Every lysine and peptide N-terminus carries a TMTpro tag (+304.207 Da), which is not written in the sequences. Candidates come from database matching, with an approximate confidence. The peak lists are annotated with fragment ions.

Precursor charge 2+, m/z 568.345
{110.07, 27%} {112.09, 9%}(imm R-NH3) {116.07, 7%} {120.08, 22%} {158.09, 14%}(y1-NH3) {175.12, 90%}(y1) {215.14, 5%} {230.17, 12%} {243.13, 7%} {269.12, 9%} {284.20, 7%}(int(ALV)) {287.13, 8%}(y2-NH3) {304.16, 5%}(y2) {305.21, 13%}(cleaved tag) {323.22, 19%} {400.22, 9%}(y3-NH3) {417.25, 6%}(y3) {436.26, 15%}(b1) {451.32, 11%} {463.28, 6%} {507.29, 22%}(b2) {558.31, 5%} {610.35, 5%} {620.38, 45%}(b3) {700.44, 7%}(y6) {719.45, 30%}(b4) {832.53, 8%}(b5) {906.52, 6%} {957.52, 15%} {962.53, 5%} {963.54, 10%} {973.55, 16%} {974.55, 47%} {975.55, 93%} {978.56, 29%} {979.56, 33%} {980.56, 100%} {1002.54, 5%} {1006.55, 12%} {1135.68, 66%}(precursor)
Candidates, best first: {"MALVLER": "99%"}
Modified residues: only the fixed ones
Calculated mass: 1134.6756 Da
Explained intensity: 41%
From protein: Triokinase/FMN cyclase (TKFC, Q3LXA3)
Neutral mass: 1134.675 Da
Order not shown by the fragments: none

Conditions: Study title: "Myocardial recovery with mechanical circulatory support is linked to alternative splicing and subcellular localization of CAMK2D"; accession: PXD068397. Organism: Homo sapiens. Proteins were cut into peptides with trypsin. Recorded on Q Exactive HF-X. Charge deconvolution was applied to those fragments whose charge was readable.